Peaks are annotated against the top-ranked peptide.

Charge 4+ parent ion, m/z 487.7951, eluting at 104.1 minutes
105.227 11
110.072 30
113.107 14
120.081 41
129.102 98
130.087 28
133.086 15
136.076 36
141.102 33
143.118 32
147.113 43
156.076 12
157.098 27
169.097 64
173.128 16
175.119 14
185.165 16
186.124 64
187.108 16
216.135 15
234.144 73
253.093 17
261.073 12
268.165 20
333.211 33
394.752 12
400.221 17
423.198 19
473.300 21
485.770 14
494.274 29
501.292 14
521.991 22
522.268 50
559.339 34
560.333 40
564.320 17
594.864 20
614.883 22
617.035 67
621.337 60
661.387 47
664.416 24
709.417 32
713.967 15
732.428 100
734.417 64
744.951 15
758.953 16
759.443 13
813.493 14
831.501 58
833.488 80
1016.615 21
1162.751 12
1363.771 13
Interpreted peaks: 147.113: y1, 234.144: y2, 333.211: y3, 560.333: y6, 661.387: y7, 732.428: y8, 831.501: y9, 1016.615: y10, 614.883: y12 2+, 664.416: y13 2+, 713.967: y14 2+, 521.991: y15 3+, 617.035: y18 3+, 157.098: b2, 522.268: b5, 621.337: b6, 833.488: b8, 559.339: b10 2+, 758.953: b15 2+, 130.087: y1-NH3, 216.135: y2-H2O, 813.493: y9-H2O, 129.102: a2, 494.274: a5, 169.097: int. VS-H2O, 187.108: int. VS, 253.093: int. DH, 423.198: int. GLDH, 110.072: imm(H)
Sequences that fit:
* VGLDHVVLVK[Carbamidomethyl]VATAGVVSK | strong
Mods: carbamidomethylation on K10
Calculated mass: 1947.1517 Da
Share of listed intensity explained: 66%
Backbone bonds with an ion: 16 of 18
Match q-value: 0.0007
Protein match: Probable 2-methylcitrate dehydratase (PDH1, Q12428)
Protein positions: 195-213
Taxon: Saccharomyces cerevisiae
Residues whose order the peaks leave open: L3-D4, A14-G15

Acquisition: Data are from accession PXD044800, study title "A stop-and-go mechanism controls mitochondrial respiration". Sample organism: Saccharomyces cerevisiae. The sample: material: mitochondria. Enzyme used for proteolysis: trypsin. Run on Orbitrap Exploris 480.